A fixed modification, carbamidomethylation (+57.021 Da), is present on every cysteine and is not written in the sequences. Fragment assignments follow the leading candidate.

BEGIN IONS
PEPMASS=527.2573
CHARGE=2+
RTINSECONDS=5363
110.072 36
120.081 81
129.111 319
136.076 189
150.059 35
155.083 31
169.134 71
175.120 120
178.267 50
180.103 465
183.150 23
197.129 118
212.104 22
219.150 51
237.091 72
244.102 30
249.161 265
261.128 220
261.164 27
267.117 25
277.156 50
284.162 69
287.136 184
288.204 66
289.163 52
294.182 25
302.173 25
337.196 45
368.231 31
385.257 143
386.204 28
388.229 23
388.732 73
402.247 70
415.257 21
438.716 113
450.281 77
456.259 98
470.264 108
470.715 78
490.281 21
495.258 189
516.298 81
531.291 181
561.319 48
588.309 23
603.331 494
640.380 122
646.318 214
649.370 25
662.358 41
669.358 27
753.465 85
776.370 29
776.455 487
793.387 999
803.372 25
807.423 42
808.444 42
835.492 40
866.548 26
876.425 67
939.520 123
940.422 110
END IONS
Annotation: imm(F) 120.081, y(1) 175.120, b(2)-CH4SO 197.129, b(2) 261.128, y(2) 289.163, y(3) 402.247, y(7)-CH4SO 2+ 438.716, y(7) 2+ 470.715, precursor-CH4SO 2+ 495.258, y(4) 531.291, y(5) 646.318, y(6) 793.387, y(7)-CH4SO 876.425, y(7) 940.422
Ranked matches:
  LM(ox)FDELNR, almost certain, 99%
Formula: C45H72N12O15S; Monoisotopic mass: 1052.4961 Da; Mass error: +3.8 ppm; Intensity explained: 36%; Bond coverage: 7 of 7; Source protein: non-specific protein-tyrosine kinase (pssP, Q2K589); Protein positions: 351-358; Residues the ladder does not order: none

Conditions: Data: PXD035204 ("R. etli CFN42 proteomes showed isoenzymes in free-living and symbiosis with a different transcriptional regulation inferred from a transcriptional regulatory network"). Species sampled: Rhizobium etli CFN 42. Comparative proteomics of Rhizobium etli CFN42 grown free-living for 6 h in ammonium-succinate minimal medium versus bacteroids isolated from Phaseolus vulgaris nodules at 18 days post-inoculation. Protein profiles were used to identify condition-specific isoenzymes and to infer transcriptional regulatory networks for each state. Experimental condition: strain: CFN42; material: bacteroids from root nodules; setting: symbiosis with Phaseolus vulgaris; time: 18 days post-inoculation. Digested with trypsin. Mass spectrometer: LTQ. Fragmentation method: HCD.